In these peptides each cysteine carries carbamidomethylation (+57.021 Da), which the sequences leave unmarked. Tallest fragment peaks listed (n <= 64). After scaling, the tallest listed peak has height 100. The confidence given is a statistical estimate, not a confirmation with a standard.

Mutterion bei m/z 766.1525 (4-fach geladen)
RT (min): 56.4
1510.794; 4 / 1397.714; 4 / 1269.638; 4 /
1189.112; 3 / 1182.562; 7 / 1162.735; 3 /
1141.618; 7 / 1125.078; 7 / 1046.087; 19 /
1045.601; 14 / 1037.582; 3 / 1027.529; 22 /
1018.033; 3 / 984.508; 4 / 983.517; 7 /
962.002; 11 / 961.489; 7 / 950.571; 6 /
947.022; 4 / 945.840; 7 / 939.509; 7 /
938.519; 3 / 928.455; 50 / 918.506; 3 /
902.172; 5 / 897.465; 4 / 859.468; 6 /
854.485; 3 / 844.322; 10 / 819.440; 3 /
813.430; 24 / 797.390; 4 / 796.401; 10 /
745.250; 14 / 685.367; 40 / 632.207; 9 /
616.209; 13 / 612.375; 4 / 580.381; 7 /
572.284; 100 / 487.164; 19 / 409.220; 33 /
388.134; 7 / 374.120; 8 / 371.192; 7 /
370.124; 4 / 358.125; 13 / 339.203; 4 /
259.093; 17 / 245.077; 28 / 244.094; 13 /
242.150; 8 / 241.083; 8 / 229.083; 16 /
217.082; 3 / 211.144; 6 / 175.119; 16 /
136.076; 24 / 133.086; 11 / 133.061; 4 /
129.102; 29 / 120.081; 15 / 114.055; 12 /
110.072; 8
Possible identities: {"[+42.0106]-ADEEEEVKPILQKLQELVDQLYSFR": "99%"}
PTMs: acetylation on the N-terminus
Formula: C137H217N33O46
Theoretical neutral mass: 3060.5655 Da
Precursor mass error: +5.0 ppm
Share of listed intensity explained: 78%
From protein: Tetratricopeptide repeat protein 5 (TTC5, Q8N0Z6)
Organism: Homo sapiens
Observed mass: 3060.581 Da
Ion assignments: 175.119: y1, 409.220: y3, 572.284: y4, 685.367: y5, 813.430: y6, 928.455: y7, 1027.529: y8, 1269.638: y10, 1397.714: y11, 1510.794: y12, 1045.601: y17++, 902.172: y22+++, 983.517: y24+++, 114.055: b1, 229.083: b2, 358.125: b3, 487.164: b4, 616.209: b5, 745.250: b6, 844.322: b7, 1182.562: b10, 961.489: b16++, 1018.033: b17++, 1125.078: b19++, 1189.112: b20++, 796.401: y6-NH3, 211.144: PI internal, 217.082: DE-CO internal, 241.083: EE-H2O internal, 242.150: LQ internal, 244.094: DQ internal, 245.077: DE internal, 259.093: EE internal, 370.124: EEE-H2O internal, 371.192: LQE internal, 374.120: DEE internal, 388.134: EEE internal, 580.381: PILQK internal, 120.081: imm F, 136.076: imm Y

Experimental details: The material is from Homo sapiens. Ion dissociation was performed by HCD.